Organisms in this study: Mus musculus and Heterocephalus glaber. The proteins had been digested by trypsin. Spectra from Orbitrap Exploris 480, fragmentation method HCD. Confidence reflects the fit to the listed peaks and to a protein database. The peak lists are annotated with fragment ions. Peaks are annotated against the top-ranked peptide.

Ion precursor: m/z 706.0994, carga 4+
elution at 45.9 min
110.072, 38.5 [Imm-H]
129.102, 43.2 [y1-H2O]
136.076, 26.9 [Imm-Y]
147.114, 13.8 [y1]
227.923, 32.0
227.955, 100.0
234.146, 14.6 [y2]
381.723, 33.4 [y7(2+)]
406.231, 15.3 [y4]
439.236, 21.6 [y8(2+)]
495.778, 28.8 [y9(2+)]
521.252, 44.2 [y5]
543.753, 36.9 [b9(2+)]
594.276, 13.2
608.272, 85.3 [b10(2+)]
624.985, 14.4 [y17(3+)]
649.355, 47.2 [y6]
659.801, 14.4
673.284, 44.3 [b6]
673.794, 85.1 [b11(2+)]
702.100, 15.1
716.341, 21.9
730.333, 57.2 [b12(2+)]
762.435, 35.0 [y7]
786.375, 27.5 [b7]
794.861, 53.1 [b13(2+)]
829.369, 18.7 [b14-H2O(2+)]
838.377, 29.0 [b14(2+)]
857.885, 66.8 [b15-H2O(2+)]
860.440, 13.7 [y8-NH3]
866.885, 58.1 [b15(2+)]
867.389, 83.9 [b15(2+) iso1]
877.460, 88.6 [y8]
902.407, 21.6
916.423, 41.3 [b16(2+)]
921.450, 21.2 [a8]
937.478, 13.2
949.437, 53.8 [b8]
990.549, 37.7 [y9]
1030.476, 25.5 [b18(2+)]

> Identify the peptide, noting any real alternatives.
TREGNDLYHEMIESGVIN(+0.98)LKDATSK 99%